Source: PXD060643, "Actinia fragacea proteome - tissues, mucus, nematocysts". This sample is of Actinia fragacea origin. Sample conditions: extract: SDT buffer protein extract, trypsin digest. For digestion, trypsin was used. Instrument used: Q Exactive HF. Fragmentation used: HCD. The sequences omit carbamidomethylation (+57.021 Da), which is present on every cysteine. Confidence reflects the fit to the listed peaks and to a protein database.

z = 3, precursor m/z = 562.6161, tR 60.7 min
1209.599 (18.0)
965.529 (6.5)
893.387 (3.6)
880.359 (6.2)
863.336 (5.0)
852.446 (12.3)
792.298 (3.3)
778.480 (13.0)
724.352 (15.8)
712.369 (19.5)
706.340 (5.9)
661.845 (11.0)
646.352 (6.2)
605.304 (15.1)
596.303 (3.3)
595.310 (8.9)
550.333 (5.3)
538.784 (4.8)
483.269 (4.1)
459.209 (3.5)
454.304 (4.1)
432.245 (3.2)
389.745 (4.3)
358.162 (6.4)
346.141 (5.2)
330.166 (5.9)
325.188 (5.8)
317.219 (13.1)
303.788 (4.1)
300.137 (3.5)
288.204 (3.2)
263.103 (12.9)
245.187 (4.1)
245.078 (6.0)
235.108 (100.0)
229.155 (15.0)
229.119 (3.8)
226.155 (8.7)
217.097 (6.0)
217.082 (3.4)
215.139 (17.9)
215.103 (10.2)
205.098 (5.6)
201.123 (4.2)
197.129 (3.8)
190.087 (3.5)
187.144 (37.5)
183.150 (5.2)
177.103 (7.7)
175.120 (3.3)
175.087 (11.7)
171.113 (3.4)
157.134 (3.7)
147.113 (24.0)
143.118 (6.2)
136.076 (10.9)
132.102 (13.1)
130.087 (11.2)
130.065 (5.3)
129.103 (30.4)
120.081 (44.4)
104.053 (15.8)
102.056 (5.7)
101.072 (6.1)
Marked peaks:
- immonium E, 102.056
- immonium F, 120.081
- y(1)-H2O, 129.103
- y(1)-NH3, 130.087
- immonium Y, 136.076
- int(GI-CO), 143.118
- y(1), 147.113
- int(GI), 171.113
- int(TI-CO), 187.144
- int(TI-H2O), 197.129
- int(ID-CO), 201.123
- int(TI), 215.139
- int(DE-CO), 217.082
- int(ID), 229.119
- a(2), 235.108
- int(DE), 245.078
- b(2), 263.103
- y(3), 317.219
- int(TID), 330.166
- b(3)-H2O, 346.141
- int(IDE), 358.162
- y(4), 432.245
- int(TIDE), 459.209
- y(8)++, 483.269
- y(9)-H2O++, 538.784
- y(5), 595.310
- y(10)-H2O++, 596.303
- y(10)++, 605.304
- y(11)++, 661.845
- y(6)-H2O, 706.340
- y(12)++, 712.369
- y(6), 724.352
- y(7), 852.446
- y(8), 965.529
- y(10), 1209.599
ID: DFTIDELKEYDGIK
Match confidence: almost certain, 99%
Modifications: none
Molecular formula: C76H116N16O27
Calculated mass: 1684.8196 Da
Precursor error: +4.1 ppm
Bond coverage: 10 of 13
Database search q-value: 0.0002
Source protein: Membrane-associated progesterone receptor component 1-like (LOC116289584, A0A6P8HII7)
Position in protein: 60-73
Neutral mass: 1684.826 Da